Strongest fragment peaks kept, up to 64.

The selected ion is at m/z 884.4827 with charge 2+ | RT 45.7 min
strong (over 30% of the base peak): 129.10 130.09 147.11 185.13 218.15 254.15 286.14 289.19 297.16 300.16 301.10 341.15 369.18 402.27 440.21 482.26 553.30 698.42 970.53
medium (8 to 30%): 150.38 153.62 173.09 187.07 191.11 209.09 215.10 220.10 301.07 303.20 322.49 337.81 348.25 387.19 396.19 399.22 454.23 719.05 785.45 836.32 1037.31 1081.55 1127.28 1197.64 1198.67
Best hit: ATVDALVQGQSPAQIAAK, 99%
Calculated monoisotopic mass: 1766.9527 Da
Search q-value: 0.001
Source protein: Small ribosomal subunit protein uS5 (rpsE, A0AAP4JGH5)
Residues: 139-156
Ions assigned:
147.11: y1
218.15: y2
289.19: y3
402.27: y4
698.42: y7
785.45: y8
970.53: y10
1197.64: y12
173.09: b2
387.19: b4
129.10: y1-18
130.09: y1-17
254.15: b3-18
369.18: b4-18
440.21: b5-18
553.30: b6-18
185.13: int(AL)
187.07: int(DA)
215.10: int(VD)
286.14: int(VDA)
297.16: int(PAQ)
300.16: int(DAL)

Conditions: The study's record names Aeromonas bestiarum and Aeromonas rivuli. Cell pellets were lysed with beads and sonication; proteins from cells or supernatant were TCA precipitated, reduced, alkylated and trypsin digested, then HLB desalted. NanoLC C18 with a 240 min gradient on a Q Exactive Plus, DDA top10 HCD, duplicate injections. Conditions of this sample: strain: DSM 13956; material: culture supernatant (secretome); medium: M9 minimal medium with amorphous chitin 0.5 g/L. Cleaved with trypsin. The fragments were produced by HCD.